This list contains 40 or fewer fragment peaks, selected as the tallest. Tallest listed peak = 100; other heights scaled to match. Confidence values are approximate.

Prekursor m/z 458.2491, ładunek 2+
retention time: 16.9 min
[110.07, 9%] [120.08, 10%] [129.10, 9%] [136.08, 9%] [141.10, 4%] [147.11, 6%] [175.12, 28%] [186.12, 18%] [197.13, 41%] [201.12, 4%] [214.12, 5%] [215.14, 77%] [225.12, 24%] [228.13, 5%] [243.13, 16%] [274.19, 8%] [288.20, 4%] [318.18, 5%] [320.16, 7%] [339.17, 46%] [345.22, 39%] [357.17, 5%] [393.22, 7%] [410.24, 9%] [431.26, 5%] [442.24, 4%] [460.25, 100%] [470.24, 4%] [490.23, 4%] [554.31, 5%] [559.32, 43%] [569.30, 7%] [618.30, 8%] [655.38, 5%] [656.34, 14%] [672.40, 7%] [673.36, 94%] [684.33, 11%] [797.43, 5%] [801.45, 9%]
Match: ELNVDAVR
Chance of being right: 0.99
Molecular formula: C38H66N12O14 | Precursor mass error: +1.6 ppm | Bonds covered: 6 of 7 | Measured neutral mass: 914.484 Da
Marked peaks: 175.12: y1, 274.19: y2, 345.22: y3, 460.25: y4, 559.32: y5, 673.36: y6, 243.13: b2, 357.17: b3, 442.24: y4-H2O, 656.34: y6-NH3, 225.12: b2-H2O, 339.17: b3-H2O, 215.14: a2, 186.12: int(NV-CO), 214.12: int(NV), 228.13: int(LN)

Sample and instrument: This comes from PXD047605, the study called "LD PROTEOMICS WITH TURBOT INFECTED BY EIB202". Sample source (organism): Scophthalmus maximus. Proteins were proteolysed with trypsin. Mass spectrometer: Q Exactive HF. Fragmentation method: HCD.